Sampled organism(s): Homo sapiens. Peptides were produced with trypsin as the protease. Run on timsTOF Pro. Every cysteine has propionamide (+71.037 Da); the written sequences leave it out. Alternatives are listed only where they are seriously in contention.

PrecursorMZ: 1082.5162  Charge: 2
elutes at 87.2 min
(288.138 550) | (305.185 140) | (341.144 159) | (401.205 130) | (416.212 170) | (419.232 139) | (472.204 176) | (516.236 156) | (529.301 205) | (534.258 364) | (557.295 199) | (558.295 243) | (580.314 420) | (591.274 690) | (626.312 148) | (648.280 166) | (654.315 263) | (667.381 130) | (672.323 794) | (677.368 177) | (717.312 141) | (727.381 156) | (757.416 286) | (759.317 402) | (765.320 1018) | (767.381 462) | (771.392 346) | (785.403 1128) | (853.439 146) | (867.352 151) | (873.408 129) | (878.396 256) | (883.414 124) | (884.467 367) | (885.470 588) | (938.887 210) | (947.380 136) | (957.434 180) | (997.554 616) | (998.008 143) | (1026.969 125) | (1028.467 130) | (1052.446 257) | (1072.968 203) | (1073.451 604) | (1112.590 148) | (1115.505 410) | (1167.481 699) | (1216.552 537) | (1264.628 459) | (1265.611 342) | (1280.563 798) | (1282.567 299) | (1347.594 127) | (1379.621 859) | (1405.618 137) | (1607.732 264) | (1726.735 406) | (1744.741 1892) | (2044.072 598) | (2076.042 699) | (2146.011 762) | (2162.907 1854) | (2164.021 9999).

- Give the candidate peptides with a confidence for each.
  ISAEGVDIVLDCLCGDNTGK, probability 99%

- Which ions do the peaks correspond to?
  305.185 (y3); 401.205 (b4); 419.232 (y4); 516.236 (y5-H2O); 529.301 (a6); 534.258 (y5); 557.295 (b6); 591.274 (y6); 654.315 (b7-H2O); 672.323 (b7); 765.320 (y7); 767.381 (b8-H2O); 785.403 (b8); 873.408 (y16-H2O^2); 878.396 (y8); 884.467 (b9); 997.554 (b10); 1052.446 (y9); 1112.590 (b11); 1167.481 (y10); 1280.563 (y11); 1379.621 (y12); 1607.732 (y14); 2164.021 (precursor)

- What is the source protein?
  Synaptic vesicle membrane protein VAT-1 homolog-like (VAT1L, Q9HCJ6), residues 242 to 261.

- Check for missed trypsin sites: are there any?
  No missed cleavages.

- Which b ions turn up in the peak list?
  b4, b6, b7, b8, b9, b10 and b11.

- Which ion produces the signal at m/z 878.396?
  That's y8 at m/z 878.396, in other words the last 8 residues (LCGDNTGK), charge 1+.